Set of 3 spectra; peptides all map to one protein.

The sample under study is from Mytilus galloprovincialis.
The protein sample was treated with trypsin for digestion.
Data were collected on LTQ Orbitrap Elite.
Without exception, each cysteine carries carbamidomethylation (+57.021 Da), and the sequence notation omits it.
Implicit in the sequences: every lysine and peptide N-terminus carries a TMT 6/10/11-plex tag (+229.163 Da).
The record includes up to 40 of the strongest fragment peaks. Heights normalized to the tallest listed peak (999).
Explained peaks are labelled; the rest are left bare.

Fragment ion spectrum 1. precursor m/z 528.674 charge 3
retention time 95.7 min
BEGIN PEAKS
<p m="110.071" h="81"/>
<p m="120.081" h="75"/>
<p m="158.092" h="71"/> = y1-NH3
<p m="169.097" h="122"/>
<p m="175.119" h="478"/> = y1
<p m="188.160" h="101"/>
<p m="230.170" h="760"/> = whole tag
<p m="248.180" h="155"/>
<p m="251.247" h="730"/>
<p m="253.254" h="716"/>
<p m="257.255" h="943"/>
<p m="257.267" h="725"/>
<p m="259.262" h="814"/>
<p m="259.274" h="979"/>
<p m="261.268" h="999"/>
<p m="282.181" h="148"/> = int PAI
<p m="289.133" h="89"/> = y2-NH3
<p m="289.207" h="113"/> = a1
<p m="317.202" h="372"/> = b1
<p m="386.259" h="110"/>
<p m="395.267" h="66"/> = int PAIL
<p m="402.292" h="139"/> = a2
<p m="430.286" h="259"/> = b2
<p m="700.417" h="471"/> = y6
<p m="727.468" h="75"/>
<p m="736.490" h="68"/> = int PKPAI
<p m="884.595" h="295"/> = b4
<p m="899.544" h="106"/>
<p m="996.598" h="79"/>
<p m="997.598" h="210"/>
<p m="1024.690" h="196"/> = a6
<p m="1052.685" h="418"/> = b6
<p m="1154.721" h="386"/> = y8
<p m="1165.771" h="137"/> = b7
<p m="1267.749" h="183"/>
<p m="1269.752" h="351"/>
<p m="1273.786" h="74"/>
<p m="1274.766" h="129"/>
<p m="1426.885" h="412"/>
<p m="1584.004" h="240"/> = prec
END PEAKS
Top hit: SLPKPAILMR
Conf.: 0.99

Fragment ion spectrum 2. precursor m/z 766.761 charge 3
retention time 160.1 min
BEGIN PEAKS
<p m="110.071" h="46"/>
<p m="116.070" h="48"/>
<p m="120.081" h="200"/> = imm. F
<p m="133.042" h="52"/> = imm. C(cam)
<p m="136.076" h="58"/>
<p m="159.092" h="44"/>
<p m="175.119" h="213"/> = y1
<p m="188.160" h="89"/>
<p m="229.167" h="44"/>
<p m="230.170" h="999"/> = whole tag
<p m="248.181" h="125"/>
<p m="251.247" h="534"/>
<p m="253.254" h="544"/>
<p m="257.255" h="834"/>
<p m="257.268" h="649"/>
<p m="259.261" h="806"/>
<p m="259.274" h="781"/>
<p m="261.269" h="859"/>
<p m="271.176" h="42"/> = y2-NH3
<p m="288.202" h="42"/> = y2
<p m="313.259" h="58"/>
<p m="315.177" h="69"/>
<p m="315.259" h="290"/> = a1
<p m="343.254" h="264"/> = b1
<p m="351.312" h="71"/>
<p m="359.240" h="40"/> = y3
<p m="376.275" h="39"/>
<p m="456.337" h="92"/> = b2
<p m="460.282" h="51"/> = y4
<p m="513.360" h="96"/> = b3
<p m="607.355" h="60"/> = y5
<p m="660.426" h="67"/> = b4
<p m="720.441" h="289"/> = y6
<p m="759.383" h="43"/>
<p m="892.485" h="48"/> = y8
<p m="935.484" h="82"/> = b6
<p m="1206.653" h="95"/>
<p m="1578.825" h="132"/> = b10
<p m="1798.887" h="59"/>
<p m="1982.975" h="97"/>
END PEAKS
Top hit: ILGFCDNKGDLFTALR
Conf.: 0.99

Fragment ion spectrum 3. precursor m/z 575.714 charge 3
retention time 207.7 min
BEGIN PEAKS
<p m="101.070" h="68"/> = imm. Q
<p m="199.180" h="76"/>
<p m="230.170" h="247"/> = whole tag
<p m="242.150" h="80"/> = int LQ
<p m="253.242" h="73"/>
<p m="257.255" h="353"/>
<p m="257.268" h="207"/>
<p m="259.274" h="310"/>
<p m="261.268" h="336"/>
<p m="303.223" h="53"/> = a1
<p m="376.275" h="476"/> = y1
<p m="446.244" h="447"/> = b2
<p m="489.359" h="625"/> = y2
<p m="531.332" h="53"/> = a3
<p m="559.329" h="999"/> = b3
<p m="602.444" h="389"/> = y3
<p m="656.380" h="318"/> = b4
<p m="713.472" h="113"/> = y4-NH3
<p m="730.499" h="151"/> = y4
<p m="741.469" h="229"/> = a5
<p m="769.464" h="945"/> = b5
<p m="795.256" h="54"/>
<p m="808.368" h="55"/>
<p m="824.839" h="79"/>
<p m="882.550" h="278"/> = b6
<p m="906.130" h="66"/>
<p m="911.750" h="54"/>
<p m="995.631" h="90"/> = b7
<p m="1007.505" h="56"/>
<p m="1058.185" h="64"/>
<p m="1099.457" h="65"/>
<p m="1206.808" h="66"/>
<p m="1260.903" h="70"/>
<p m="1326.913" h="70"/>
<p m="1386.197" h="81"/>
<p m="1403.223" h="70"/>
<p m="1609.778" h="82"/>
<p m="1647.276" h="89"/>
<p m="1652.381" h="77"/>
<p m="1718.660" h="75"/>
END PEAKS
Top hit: TDLPLLLQLLK
Conf.: 0.99

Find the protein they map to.
Saposin (MGAL_10B011361, A0A8B6D0W8).

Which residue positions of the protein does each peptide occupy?
TDLPLLLQLLK (115-125), ILGFCDNKGDLFTALR (234-249), SLPKPAILMR (649-658).

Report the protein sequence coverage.
Coverage: 37 of 808 residues, 5%.